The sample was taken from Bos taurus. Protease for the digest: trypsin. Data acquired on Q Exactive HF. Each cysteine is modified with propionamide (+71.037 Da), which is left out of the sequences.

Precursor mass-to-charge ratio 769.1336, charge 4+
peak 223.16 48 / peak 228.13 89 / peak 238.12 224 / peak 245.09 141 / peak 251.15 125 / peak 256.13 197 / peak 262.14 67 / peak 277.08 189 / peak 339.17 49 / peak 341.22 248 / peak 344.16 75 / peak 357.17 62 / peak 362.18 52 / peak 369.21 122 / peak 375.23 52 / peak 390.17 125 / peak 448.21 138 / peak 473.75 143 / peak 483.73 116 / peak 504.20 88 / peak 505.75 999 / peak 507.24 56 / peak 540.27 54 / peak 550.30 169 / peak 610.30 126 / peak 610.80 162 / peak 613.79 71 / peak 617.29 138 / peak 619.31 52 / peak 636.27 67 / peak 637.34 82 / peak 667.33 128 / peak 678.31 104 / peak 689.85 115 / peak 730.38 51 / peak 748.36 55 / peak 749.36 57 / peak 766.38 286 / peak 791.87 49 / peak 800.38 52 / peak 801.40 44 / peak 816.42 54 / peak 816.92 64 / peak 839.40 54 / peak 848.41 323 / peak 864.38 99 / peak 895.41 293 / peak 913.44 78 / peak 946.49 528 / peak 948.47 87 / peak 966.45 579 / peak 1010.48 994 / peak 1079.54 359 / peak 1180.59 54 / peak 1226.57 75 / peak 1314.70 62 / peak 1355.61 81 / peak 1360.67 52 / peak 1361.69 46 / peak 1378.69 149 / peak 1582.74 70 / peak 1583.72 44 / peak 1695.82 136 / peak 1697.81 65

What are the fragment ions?
505.75 y8++, 1010.48 y8, 966.45 b9, 946.49 y8-CH4SO, 1079.54 b10, 848.41 b15++, 895.41 b8, 341.22 internal LNL, 238.12 internal PTG-H2O, 256.13 internal PTG, 277.08 internal M[+15.9949]E, 550.30 b5, 1378.69 y12, 473.75 y8-CH4SO++, 245.09 internal PM[+15.9949], 448.21 b8++, 1695.82 b15, 667.33 y5, 251.15 b2, 390.17 internal IM[+15.9949]E, 369.21 internal LPTG, 483.73 b9++, 689.85 y12++, 678.31 b12++, 228.13 internal LN, 637.34 b6, 1355.61 b12, 913.44 y7, 1226.57 b11, 344.16 internal PM[+15.9949]V, 613.79 b11++, 1582.74 b14, 262.14 y2, 636.27 internal PM[+15.9949]VYE, 1314.70 y12-CH4SO, 357.17 internal ELN, 749.36 internal PM[+15.9949]VYEL, 748.36 b7-H2O, 839.40 b15-H2O++, 1180.59 y10, 540.27 b10++, 375.23 y3, 362.18 b3-H2O, 619.31 b6-H2O, 339.17 internal ELN-H2O, 791.87 b14++, 223.16 a2

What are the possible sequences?
HLEGLSEEAIM[+15.9949]ELNLPTGIPM[+15.9949]VYELDK
Match confidence: secure
Alternatives: none in contention

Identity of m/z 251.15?
At m/z 251.15: b2, corresponding to the first 2 residues (HL), charge 1+.

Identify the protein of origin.
Phosphoglycerate mutase 1 (PGAM1, Q3SZ62), residues 196 to 222.